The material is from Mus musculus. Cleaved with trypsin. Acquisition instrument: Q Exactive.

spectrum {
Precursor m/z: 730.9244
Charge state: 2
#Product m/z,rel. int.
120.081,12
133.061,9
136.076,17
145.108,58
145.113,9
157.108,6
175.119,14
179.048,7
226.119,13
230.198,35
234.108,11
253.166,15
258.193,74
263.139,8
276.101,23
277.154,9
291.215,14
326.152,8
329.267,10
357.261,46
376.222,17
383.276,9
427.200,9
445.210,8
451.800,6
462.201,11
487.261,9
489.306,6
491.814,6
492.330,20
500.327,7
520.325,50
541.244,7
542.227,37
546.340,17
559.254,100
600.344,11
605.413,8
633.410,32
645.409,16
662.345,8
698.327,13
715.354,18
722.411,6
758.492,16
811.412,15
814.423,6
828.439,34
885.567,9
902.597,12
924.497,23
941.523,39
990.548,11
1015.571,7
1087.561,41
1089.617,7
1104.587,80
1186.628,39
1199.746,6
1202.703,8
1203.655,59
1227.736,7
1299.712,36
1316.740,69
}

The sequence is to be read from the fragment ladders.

Taking the precursor at m/z 730.9244 with its charge of 2+, we get a neutral mass of 1459.834 Da.

Here is the y series, read from the C-terminus and starting from water plus a proton (19.018):
y1 133.061: +114.043 = N
y2 234.108: +101.047 = T
y4 462.201: +228.093 = a gap consistent with D + L/I, or E + V, or M + P, or N + N
y5 559.254: +97.053 = P
y6 715.354: +156.100 = R
y7 828.439: +113.085 = L/I
y8 941.523: +113.084 = L/I
y9 1104.587: +163.064 = Y
y10 1203.655: +99.068 = V
Delta (MH+ - last y): 257.19 = L/I with the terminal +144.10

b ions read from the N-terminal end; the starting point is a proton (1.007):
b1 258.193: +257.186 = L/I with the terminal +144.10
b2 357.261: +99.068 = V
b3 520.325: +163.064 = Y
b4 633.410: +113.085 = L/I
b6 902.597: +269.187 = a gap consistent with L/I + R
b? 1227.736: +325.139 = an open gap
Between the last b ion and the whole peptide (MH+ - H2O): 215.09 = a gap consistent with N + T, or Q + S

Reading, N- to C-terminus: [+144.1021]-LVYLLRP(228.093 Da)TN (unresolved stretches are given as masses). Any L could be I.

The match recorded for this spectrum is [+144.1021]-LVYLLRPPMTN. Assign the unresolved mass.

PM accounts for the 228.093 gap (calc. 228.093).
The peptide's calculated mass is 1459.834 Da.

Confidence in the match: almost certain, 99%
Assigned peaks: 133.06 y1 +N, 234.11 y2 +T, 462.20 y4 +PM, 559.25 y5 +P, 715.35 y6 +R, 828.44 y7 +L, 941.52 y8 +L, 1104.59 y9 +Y, 1203.66 y10 +V, 258.19 b1 +[+144.1021]-L, 357.26 b2 +V, 520.33 b3 +Y, 633.41 b4 +L, 902.60 b6 +LR, 451.80 b6²⁺, 500.33 b7²⁺ +P, 1227.74 b9 +PM, 541.24 y5-H2O, 542.23 y5-NH3, 698.33 y6-NH3, 811.41 y7-NH3, 924.50 y8-NH3, 1087.56 y9-NH3, 1186.63 y10-NH3, 885.57 b6-NH3, 491.81 b7-NH3²⁺, 230.20 a1, 329.27 a2, 492.33 a3, 605.41 a4, 1199.75 a9, 722.41 p-NH3²⁺, 263.14 internal VY, 277.15 internal YL, 326.15 internal PPM, 376.22 internal VYL, 383.28 internal LLR, 427.20 internal PPMT, 489.31 internal VYLL, 546.34 internal YLLR, 136.08 imm. Y, 145.11 cleaved tag